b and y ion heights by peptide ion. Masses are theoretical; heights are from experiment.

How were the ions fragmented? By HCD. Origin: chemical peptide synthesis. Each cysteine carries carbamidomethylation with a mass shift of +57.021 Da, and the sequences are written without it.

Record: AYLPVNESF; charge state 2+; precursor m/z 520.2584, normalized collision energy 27
166.086: 1.00 (y(1));
235.108: 0.64 (b(2));
253.118: 0.23 (y(2));
348.192: 0.11 (b(3));
445.245: 0.05 (b(4));
496.204: 0.05 (y(4));
658.356: 0.06 (b(6));
692.325: 0.38 (y(6));
787.398: 0.13 (b(7));
805.409: 0.10 (y(7));
874.430: 0.10 (b(8))

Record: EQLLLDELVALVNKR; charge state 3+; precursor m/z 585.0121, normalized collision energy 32
175.119: 0.08 (y(1));
258.108: 0.25 (b(2));
303.214: 0.03 (y(2));
315.208: 0.02 (y(5)²⁺);
350.727: 0.07 (y(6)²⁺);
371.193: 0.08 (b(3));
400.261: 0.08 (y(7)²⁺);
417.257: 0.14 (y(3));
456.803: 0.10 (y(8)²⁺);
484.277: 0.02 (b(4));
516.325: 0.28 (y(4));
521.324: 0.16 (y(9)²⁺);
578.838: 0.55 (y(10)²⁺);
629.409: 0.34 (y(5));
635.380: 1.00 (y(11)²⁺);
691.922: 0.56 (y(12)²⁺);
700.446: 0.91 (y(6));
748.464: 0.30 (y(13)²⁺);
799.515: 0.51 (y(7));
841.430: 0.03 (b(7));
912.599: 0.14 (y(8));
1041.641: 0.07 (y(9));
1156.668: 0.12 (y(10));
1269.753: 0.05 (y(11))

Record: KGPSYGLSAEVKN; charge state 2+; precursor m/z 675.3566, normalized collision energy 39
133.061: 0.20 (y(1));
186.124: 0.10 (b(2));
261.156: 1.00 (y(2));
352.192: 0.10 (b(7)²⁺);
360.224: 0.15 (y(3));
370.208: 0.05 (b(4));
533.272: 0.15 (b(5));
590.293: 0.15 (b(6));
647.336: 0.10 (y(6));
703.377: 0.30 (b(7));
790.409: 0.25 (b(8));
861.446: 0.40 (b(9));
990.489: 0.75 (b(10));
1089.557: 0.20 (b(11))

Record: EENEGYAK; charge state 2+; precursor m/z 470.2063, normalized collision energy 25
147.113: 0.50 (y(1));
218.150: 0.65 (y(2));
259.092: 0.05 (b(2));
341.164: 0.29 (y(6)²⁺);
381.213: 0.16 (y(3));
438.235: 1.00 (y(4));
567.277: 0.29 (y(5));
681.320: 0.67 (y(6));
810.363: 0.05 (y(7))

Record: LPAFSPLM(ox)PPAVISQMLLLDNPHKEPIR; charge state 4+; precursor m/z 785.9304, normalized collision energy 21
516.282: 0.02 (b(5));
553.291: 0.02 (y(9)²⁺);
597.658: 0.02 (y(15)³⁺);
609.833: 0.05 (y(10)²⁺);
613.334: 0.01 (b(6));
635.352: 0.02 (y(16)³⁺);
666.375: 0.06 (y(11)²⁺);
722.917: 0.11 (y(12)²⁺);
724.405: 0.01 (y(19)³⁺);
726.419: 0.20 (b(7));
756.756: 1.00 (y(20)³⁺);
788.437: 0.08 (y(13)²⁺);
805.768: 0.06 (y(21)³⁺);
852.467: 0.06 (y(14)²⁺);
873.454: 0.38 (b(8));
875.813: 0.01 (y(23)³⁺);
876.474: 0.04 (b(24)³⁺);
895.983: 0.14 (y(15)²⁺);
952.525: 0.12 (y(16)²⁺);
1002.059: 0.08 (y(17)²⁺);
1037.578: 0.02 (y(18)²⁺);
1086.104: 0.08 (y(19)²⁺);
1134.630: 0.40 (y(20)²⁺);
1138.597: 0.02 (b(11));
1237.665: 0.04 (b(12))

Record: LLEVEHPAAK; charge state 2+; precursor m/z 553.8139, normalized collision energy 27
147.113: 0.06 (y(1));
218.150: 0.04 (y(2));
227.175: 0.61 (b(2));
289.187: 0.02 (y(3));
356.218: 0.25 (b(3));
376.208: 0.04 (y(7)²⁺);
386.240: 0.31 (y(4));
440.730: 0.31 (y(8)²⁺);
455.286: 0.04 (b(4));
497.272: 0.42 (y(9)²⁺);
523.299: 0.17 (y(5));
584.329: 0.03 (b(5));
652.341: 0.30 (y(6));
721.388: 0.07 (b(6));
751.410: 0.43 (y(7));
880.452: 1.00 (y(8));
889.478: 0.03 (b(8));
960.515: 0.04 (b(9));
993.536: 0.10 (y(9))

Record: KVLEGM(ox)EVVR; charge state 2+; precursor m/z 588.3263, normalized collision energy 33
175.119: 0.14 (y(1));
228.171: 0.13 (b(2));
274.187: 0.06 (y(2));
341.255: 0.07 (b(3));
373.256: 0.07 (y(3));
470.297: 0.06 (b(4));
502.298: 0.06 (y(4));
649.334: 0.04 (y(5));
706.355: 0.36 (y(6));
803.397: 0.03 (b(7));
835.398: 0.41 (y(7));
902.465: 0.03 (b(8));
948.482: 1.00 (y(8));
1047.550: 0.30 (y(9))

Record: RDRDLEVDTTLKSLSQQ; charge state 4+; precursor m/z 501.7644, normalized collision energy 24
147.076: 1.00 (y(1));
272.135: 0.05 (b(2));
275.135: 0.04 (y(2));
362.167: 0.04 (y(3));
393.199: 0.04 (b(6)²⁺);
442.733: 0.05 (b(7)²⁺);
481.591: 0.02 (b(12)³⁺);
500.246: 0.36 (b(8)²⁺);
510.602: 0.13 (b(13)³⁺);
543.263: 0.01 (b(4));
548.297: 0.37 (b(14)³⁺);
550.770: 0.27 (b(9)²⁺);
577.307: 0.58 (b(15)³⁺);
578.307: 0.10 (y(15)³⁺);
601.294: 0.43 (b(10)²⁺);
610.330: 0.09 (y(11)²⁺);
619.994: 0.84 (b(16)³⁺);
657.836: 0.76 (b(11)²⁺);
690.378: 0.06 (y(6));
721.884: 0.17 (b(12)²⁺);
765.400: 0.12 (b(13)²⁺);
803.462: 0.04 (y(7));
821.942: 0.03 (b(14)²⁺)